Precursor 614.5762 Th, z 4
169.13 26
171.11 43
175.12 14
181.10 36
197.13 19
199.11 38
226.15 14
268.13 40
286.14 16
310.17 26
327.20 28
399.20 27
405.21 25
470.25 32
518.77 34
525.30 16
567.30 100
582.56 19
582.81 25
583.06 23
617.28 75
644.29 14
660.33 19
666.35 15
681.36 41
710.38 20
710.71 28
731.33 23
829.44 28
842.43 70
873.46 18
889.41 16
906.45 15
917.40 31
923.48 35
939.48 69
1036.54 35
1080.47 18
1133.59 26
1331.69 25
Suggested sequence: GAPTSPVTSPTKPTPPPPKPDTER - 90%
Precursor error: +0.1 ppm
Explained intensity: 81%
Bonds covered: 12 of 23
Observed mass: 2454.276 Da
What each peak is:
| m/z | ion |
|---|---|
| 567.30 | y_10²⁺ |
| 617.28 | y_5 |
| 842.43 | y_7 |
| 939.48 | y_8 |
| 171.11 | int PT-CO |
| 681.36 | y_19³⁺ |
| 268.13 | int PTS-H2O |
| 199.11 | int PT |
| 181.10 | int PT-H2O |
| 1036.54 | y_9 |
| 923.48 | y_17²⁺ |
| 518.77 | y_9²⁺ |
| 470.25 | y_8²⁺ |
| 829.44 | y_15²⁺ |
| 327.20 | int PTK |
| 169.13 | int PV-CO |
| 1133.59 | y_10 |
| 405.21 | y_3 |
| 582.81 | y_22⁴⁺+i |
| 1331.69 | y_12 |
| 583.06 | y_22⁴⁺+2i |
| 710.38 | b_15²⁺ |
| 197.13 | int PV |
| 582.56 | y_22⁴⁺ |
| 525.30 | int PTKPT |
| 286.14 | int PTS |
| 666.35 | y_12²⁺ |
| 226.15 | int KP |
| 175.12 | y_1 |

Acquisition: In terms of species, the sample is from Sparus aurata. Sample conditions: material: skin mucus; treatment: hypoxia. enzyme=trypsin. The instrument was Q Exactive.